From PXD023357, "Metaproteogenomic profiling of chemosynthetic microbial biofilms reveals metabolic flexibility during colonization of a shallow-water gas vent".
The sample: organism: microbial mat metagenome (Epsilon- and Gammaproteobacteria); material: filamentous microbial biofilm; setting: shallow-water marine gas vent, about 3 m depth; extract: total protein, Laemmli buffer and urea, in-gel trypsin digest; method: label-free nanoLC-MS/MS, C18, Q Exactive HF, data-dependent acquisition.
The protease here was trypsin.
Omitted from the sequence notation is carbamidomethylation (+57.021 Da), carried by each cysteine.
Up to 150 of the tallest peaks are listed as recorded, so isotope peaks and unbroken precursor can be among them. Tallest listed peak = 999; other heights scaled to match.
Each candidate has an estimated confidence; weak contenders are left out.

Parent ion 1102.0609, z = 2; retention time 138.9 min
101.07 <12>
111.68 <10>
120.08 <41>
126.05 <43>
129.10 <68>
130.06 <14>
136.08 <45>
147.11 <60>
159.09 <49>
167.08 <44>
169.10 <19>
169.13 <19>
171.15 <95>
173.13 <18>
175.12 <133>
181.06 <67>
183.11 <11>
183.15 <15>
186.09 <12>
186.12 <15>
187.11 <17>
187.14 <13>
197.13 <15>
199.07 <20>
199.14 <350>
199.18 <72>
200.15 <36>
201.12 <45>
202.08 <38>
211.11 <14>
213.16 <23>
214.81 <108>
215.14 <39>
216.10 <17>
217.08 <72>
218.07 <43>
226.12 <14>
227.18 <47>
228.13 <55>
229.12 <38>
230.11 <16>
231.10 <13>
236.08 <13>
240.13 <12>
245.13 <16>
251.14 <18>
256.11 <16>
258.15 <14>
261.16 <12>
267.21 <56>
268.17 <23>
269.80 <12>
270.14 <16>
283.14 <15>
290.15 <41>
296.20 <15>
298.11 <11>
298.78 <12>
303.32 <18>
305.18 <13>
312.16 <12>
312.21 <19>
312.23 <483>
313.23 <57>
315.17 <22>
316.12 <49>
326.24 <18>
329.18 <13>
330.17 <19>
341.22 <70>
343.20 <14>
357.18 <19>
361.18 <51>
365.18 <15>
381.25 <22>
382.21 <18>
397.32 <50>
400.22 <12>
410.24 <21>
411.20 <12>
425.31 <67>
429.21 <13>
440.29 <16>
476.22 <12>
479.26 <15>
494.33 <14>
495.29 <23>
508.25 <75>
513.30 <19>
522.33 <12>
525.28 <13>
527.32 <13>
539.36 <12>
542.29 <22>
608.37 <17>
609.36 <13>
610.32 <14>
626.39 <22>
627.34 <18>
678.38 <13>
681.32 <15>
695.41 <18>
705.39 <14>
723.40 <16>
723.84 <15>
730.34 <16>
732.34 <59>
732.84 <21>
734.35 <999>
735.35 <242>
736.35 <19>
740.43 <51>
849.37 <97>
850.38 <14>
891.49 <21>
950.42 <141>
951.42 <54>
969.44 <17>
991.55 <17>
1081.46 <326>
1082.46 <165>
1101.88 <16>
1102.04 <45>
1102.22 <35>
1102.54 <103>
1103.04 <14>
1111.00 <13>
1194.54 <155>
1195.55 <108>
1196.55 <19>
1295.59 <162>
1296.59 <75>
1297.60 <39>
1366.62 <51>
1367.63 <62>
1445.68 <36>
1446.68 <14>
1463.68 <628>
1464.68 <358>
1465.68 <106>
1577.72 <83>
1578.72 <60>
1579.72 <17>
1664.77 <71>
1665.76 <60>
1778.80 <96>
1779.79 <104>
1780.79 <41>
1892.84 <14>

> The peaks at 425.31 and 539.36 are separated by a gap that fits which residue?
Gap of 114.05 observed, consistent with residue mass 114.04 for asparagine (N).

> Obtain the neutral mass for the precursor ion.
2202.107 Da, where the mass equals 2 times (m/z − 1.00728).

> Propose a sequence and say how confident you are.
VVLINSNPATIMTDPEFADR (0.99)

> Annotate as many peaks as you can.
120.08  imm(F)
169.10  internal PA
171.15  a2
175.12  y1
187.14  internal TI-28
197.13  internal TI-18
199.07  internal TD-18
199.14  b2
199.18  internal LI-28
200.15  b2 13C
202.08  internal NS
213.16  internal VL
215.14  internal TI
217.08  internal TD
227.18  internal LI
228.13  internal IN
245.13  internal IM
270.14  internal PAT
283.14  internal NPA
290.15  y2
298.11  internal NSN-18
312.23  b3
313.23  b3 13C
315.17  internal INS
316.12  internal NSN
326.24  internal VLI
341.22  internal LIN
361.18  y3
397.32  a4
425.31  b4
429.21  internal INSN
440.29  internal VLIN
508.25  y4
522.33  b5-17
539.36  b5
608.37  b6-18
609.36  b6-17
626.39  b6
723.40  b7-17
732.34  y13^2
732.84  y13^2 13C
734.35  y6
735.35  y6 13C
736.35  y6 13C2
740.43  b7
849.37  y7
850.38  y7 13C
891.49  b9-17
950.42  y8
951.42  y8 13C
991.55  b10-18
1081.46  y9
1082.46  y9 13C
1194.54  y10
1195.55  y10 13C
1196.55  y10 13C2
1295.59  y11
1296.59  y11 13C
1297.60  y11 13C2
1366.62  y12
1367.63  y12 13C
1445.68  y13-18
1446.68  y13-18 13C
1463.68  y13
1464.68  y13 13C
1465.68  y13 13C2
1577.72  y14
1578.72  y14 13C
1579.72  y14 13C2
1664.77  y15
1665.76  y15 13C
1778.80  y16
1779.79  y16 13C
1780.79  y16 13C2